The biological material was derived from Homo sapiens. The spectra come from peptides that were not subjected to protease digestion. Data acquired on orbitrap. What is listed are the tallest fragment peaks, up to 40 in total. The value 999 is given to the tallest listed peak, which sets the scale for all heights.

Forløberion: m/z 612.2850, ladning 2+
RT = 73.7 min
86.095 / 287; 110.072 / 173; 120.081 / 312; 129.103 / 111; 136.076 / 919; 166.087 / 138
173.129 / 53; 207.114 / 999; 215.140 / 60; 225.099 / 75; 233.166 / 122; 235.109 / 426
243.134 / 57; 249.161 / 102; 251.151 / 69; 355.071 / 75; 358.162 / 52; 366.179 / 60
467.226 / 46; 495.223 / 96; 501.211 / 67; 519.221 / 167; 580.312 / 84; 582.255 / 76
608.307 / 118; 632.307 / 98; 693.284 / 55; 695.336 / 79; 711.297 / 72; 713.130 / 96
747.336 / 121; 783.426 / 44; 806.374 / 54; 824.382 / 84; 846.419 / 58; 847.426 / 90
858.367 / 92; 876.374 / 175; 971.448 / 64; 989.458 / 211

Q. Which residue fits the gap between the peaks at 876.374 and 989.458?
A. A residue mass of 113.084, that of leucine or isoleucine (L/I), matches the observed gap of 113.084.

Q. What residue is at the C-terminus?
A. It is phenylalanine (F).

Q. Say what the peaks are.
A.
- y1+ +F, 166.087
- y4+ +HSE, 519.221
- y5+ +L, 632.307
- y6+ +D, 747.336
- y7+ +E, 876.374
- y8+ +L, 989.458
- b2+ +AY, 235.109
- y4-H2O+, 501.211
- y7-H2O+, 858.367
- y8-H2O+, 971.448
- a2+, 207.114
- internal LE-CO, 215.140
- internal HS, 225.099
- internal LE, 243.134
- internal LH, 251.151
- internal LED, 358.162
- internal DLH, 366.179
- internal LHSE, 467.226
- internal EDLH, 495.223
- immonium L/I, 86.095
- immonium H, 110.072
- immonium F, 120.081
- immonium Y, 136.076

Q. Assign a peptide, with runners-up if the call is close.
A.
1) AYLEDLHSEF, probability 99%

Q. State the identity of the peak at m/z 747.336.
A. m/z 747.336 is identified as y6+, representing the last 6 residues (DLHSEF), charge 1+.

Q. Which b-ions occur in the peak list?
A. b2.